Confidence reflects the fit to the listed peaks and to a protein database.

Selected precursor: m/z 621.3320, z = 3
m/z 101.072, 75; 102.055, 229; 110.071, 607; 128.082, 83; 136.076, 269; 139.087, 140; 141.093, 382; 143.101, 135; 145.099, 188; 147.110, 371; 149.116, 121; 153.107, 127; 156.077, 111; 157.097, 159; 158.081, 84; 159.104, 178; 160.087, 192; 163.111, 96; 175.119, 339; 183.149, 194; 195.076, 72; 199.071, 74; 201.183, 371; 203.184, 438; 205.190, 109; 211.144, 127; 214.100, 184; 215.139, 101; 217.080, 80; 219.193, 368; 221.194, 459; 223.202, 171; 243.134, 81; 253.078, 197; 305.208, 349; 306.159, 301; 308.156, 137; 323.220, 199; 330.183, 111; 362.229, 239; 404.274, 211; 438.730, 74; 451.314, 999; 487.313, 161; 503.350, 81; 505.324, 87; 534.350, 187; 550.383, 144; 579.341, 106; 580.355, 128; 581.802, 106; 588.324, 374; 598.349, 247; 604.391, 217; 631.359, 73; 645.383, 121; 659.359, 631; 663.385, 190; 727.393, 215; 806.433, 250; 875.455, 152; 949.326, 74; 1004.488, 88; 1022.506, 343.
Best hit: [iTRAQ8plex]-GPEAFSEIEM[Oxidation]K[iTRAQ8plex] (0.99)
Mods: an iTRAQ 8-plex tag on the N-terminus, oxidation on M10 and an iTRAQ 8-plex tag on K11
Chemical formula: C68[13C]14H132N18[15N]2O26S
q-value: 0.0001
Annotated peaks:
E immonium: 102.055
tag ion: 305.208
b1: 362.229
y1: 451.314
y2-CH4SO: 534.350
b3: 588.324
y2: 598.349
b4: 659.359
y3: 727.393
b5: 806.433
b6-H2O: 875.455
b7-H2O: 1004.488
b7: 1022.506

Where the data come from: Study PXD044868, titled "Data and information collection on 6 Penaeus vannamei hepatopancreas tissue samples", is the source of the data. Sample species: Penaeus vannamei. Sample details: material: hepatopancreas; treatment: white spot syndrome virus infection; time: 12 h post infection. Digestion of the proteins employed trypsin. The peptides were measured on Q Exactive HF.